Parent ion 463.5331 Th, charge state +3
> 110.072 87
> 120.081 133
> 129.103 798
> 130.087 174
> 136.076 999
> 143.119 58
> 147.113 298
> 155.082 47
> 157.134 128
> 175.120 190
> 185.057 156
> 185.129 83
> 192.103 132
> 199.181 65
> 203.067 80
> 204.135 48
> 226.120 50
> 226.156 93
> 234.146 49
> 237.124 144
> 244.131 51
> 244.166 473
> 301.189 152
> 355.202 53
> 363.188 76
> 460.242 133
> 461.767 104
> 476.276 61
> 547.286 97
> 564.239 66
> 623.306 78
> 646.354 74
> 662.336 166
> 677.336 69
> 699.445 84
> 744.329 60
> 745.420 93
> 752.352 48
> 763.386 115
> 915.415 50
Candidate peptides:
  DDDKYEYSEPK: 0.99
Modifications: none
Theoretical neutral mass: 1387.5780 Da
Backbone bonds with an ion: 6 of 10
Order not fixed by the main ion series: D1-K4, S8-E9
Ions assigned: 129.103: y1-18, 130.087: y1-17, 136.076: imm Y, 147.113: y1, 203.067: a2, 226.156: y2-18, 244.131: DK internal, 244.166: y2, 355.202: y3-18, 460.242: y4, 623.306: y5, 752.352: y6, 915.415: y7

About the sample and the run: Enzymatic digestion was performed using trypsin. Fragmentation was done with HCD.